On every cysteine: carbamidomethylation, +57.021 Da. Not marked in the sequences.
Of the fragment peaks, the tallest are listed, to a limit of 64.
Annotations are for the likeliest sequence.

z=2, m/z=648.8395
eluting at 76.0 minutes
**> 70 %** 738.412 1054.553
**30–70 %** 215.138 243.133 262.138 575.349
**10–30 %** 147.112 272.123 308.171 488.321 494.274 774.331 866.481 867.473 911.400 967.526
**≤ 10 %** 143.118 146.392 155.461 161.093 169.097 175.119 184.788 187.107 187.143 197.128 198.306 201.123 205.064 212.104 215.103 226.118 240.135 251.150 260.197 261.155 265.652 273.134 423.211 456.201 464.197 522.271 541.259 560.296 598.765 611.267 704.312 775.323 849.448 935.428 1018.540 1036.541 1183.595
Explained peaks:
175.119 y1
488.321 y4
575.349 y5
738.412 y6
866.481 y7
967.526 y8
1054.553 y9
1183.595 y10
243.133 b2
849.448 y7-NH3
1036.541 y9-H2O
541.259 b5-H2O
704.312 b6-H2O
215.138 a2
First choice: LESTQYSTLVR
How sure: 90%
Other possibilities: none found
Modified residues: none; Elemental formula: C56H93N15O20; Theoretical neutral mass: 1295.6721 Da; Explained intensity: 55%; Cleavages seen: 8 of 10; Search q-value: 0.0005; Neutral mass: 1295.664 Da; Stretches of unproven order: T8-V10

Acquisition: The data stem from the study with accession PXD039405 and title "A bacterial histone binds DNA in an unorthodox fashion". Experimental condition: organism: Bdellovibrio bacteriovorus; material: cells; extract: whole cell extract; method: Q Exactive, HCD, 120 min gradient. Proteins were proteolysed with trypsin. For these spectra the fragmentation method was HCD.